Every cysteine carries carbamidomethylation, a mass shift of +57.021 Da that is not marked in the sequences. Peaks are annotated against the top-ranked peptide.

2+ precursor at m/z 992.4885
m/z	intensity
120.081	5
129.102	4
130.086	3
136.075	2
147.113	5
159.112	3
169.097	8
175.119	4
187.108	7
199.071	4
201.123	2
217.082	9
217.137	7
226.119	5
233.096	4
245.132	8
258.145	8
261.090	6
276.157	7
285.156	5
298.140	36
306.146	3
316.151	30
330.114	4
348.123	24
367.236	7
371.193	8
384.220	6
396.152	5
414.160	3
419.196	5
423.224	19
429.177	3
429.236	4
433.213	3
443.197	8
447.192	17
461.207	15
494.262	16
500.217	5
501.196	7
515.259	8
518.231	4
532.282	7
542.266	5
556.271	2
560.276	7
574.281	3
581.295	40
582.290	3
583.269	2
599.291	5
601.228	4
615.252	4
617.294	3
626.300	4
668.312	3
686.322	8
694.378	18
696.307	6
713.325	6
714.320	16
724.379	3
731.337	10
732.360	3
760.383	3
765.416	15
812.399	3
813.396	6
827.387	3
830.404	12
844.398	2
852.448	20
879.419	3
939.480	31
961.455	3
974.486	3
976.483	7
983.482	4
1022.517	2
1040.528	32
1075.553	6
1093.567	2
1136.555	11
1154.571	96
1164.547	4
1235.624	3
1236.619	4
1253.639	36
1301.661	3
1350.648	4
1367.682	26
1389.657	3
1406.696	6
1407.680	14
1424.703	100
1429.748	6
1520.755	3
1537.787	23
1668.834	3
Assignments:
147.113: y1+ +K
276.157: y2+ +E
423.224: y3+ +F
494.262: y4+ +A
581.295: y5+ +S
694.378: y6+ +L
765.416: y7+ +A
852.448: y8+ +S
939.480: y9+ +S
1040.528: y10+ +T
1154.571: y11+ +N
1253.639: y12+ +V
1367.682: y13+ +N
1424.703: y14+ +G
1537.787: y15+ +L
1668.834: y16+ +M
187.108: b2+ +VS
316.151: b3+ +E
447.192: b4+ +M
560.276: b5+ +L
617.294: b6+ +G
731.337: b7+ +N
830.404: b8+ +V
129.102: y1-H2O+
130.086: y1-NH3+
258.145: y2-H2O+
1022.517: y10-H2O+
1136.555: y11-H2O+
1235.624: y12-H2O+
1236.619: y12-NH3+
1350.648: y13-NH3+
1406.696: y14-H2O+
1407.680: y14-NH3+
1520.755: y15-NH3+
169.097: b2-H2O+
298.140: b3-H2O+
429.177: b4-H2O+
542.266: b5-H2O+
599.291: b6-H2O+
713.325: b7-H2O+
714.320: b7-NH3+
812.399: b8-H2O+
159.112: a2+
419.196: a4+
532.282: a5+
983.482: precursor-H2O++
199.071: int SE-H2O
201.123: int LS
217.082: int SE
217.137: int ML-CO
233.096: int EM-CO
245.132: int ML
261.090: int EM
285.156: int LGN
306.146: int SAF
330.114: int SEM-H2O
348.123: int SEM
461.207: int SEML
120.081: Imm-F
Plausible peptides: {"VSEMLGNVNTSSALSAFEK": "99%"}
Modifications: none | Formula: C84H138N22O31S | Monoisotopic mass: 1982.9619 Da | Error: +0.3 ppm | Explained intensity: 82% | Protein: Membrane-associated protein VIPP1, chloroplastic (VIPP1, Q03943) | Precursor neutral mass: 1982.962 Da

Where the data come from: Biological source: Lathyrus oleraceus. Sample details: material: chloroplast membrane fraction; extract: sucrose gradient membrane fraction, in-gel tryptic digest. Enzymatic digestion was performed using trypsin. The peptides were measured on Orbitrap Eclipse.